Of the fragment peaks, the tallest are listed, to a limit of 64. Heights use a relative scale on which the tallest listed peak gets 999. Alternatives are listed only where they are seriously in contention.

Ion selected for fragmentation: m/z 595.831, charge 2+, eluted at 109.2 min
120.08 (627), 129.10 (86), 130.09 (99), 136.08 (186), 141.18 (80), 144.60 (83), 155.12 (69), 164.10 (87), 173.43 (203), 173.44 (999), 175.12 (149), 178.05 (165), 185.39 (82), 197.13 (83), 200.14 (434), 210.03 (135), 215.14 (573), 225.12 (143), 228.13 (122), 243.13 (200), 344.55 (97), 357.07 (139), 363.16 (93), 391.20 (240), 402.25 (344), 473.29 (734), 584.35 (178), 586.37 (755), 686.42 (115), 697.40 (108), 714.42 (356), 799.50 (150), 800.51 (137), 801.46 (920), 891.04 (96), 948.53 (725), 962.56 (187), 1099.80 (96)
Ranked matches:
1) ELFSQIAGAVR (99%)
Modifications: none | Theoretical neutral mass: 1189.6455 Da | Share of listed intensity explained: 57% | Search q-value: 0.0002 | Protein's organism: Mus musculus | Precursor neutral mass: 1189.647 Da
Ions assigned:
y8 801.46
y6 586.37
y5 473.29
y9 948.53
imm F 120.08
a2 215.14
y7 714.42
y4 402.25
b2 243.13
y1 175.12
b2-H2O 225.12
int(GAV) 228.13
y7-NH3 697.40

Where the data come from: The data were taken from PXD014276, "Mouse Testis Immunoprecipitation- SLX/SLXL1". The sample was obtained from Mus musculus. Recorded for this sample: material: testis lysate; treatment: SLX/SLXL1 antibody immunoprecipitation. Proteins were cut into peptides with trypsin. The fragments were produced by HCD.